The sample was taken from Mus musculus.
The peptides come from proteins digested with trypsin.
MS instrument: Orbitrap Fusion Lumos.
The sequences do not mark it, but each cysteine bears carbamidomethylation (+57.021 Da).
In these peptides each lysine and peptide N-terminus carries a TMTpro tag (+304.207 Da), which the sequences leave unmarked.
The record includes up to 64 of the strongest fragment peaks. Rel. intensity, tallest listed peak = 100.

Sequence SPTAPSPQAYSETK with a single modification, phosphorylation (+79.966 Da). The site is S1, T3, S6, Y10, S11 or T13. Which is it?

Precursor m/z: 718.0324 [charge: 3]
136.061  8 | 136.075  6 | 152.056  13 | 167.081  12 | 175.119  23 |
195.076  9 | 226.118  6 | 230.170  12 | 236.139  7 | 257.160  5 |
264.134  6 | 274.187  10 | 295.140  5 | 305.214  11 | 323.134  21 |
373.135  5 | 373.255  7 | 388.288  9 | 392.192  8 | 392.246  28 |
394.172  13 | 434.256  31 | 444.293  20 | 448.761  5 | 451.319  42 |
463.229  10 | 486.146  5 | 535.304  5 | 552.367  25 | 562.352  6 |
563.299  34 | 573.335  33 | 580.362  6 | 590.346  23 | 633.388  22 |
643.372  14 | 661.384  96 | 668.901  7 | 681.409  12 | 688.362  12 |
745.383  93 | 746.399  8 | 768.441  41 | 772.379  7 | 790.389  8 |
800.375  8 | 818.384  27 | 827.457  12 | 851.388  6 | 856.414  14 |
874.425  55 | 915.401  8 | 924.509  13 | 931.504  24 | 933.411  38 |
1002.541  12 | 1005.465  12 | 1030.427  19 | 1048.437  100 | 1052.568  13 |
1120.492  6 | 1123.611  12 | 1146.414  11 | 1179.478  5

The ions b(3) at 590.346 and b(4) at 661.384 fit S6 and not T3. S6, not Y10, is consistent with y(5) at 931.504 and y(6) at 1002.541. The ions b(1) at 392.246, b(3) at 590.346 and b(4) at 661.384 fit S6 and not S1. The answer is S6, corresponding to SPTAPS(ph)PQAYSETK.

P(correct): 99%
Assigned peaks:
136.075,immonium Y
305.214,tag ion
392.246,b(1)
451.319,y(1)
552.367,y(2)
562.352,a(3)
590.346,b(3)
633.388,a(4)
643.372,b(4)-H2O
661.384,b(4)
681.409,y(3)
768.441,y(4)
827.457,b(6)-H3PO4
924.509,b(7)-H3PO4
931.504,y(5)
1002.541,y(6)
1052.568,b(8)-H3PO4
1123.611,b(9)-H3PO4